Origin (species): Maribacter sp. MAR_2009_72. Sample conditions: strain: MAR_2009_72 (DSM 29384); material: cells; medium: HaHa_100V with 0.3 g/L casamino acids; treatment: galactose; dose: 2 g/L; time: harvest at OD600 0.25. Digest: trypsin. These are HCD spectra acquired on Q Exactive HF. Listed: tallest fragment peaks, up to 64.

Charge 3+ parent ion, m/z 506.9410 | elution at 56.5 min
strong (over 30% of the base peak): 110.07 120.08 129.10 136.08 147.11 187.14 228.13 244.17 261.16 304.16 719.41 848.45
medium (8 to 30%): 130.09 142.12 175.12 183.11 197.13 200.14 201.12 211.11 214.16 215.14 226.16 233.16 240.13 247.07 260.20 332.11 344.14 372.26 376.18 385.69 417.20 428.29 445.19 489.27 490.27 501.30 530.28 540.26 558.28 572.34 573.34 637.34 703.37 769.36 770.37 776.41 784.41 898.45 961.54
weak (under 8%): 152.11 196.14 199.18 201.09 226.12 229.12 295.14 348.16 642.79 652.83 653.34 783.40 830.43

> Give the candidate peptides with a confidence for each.
LTDDLLEFAEKPK
Posterior probability: 0.99

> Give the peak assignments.
147.11 y1, 244.17 y2, 372.26 y3, 501.30 y4, 572.34 y5, 719.41 y6, 848.45 y7, 961.54 y8, 703.37 y12²⁺, 215.14 b2, 445.19 b4, 558.28 b5, 129.10 y1-H2O, 130.09 y1-NH3, 226.16 y2-H2O, 197.13 b2-H2O, 540.26 b5-H2O, 187.14 a2, 417.20 a4, 530.28 a5, 332.11 internal TDD, 344.14 internal DDL, 348.16 internal EFA, 120.08 Imm-F

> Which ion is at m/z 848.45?
It is y7 at m/z 848.45: the last 7 residues (EFAEKPK), charge 1+.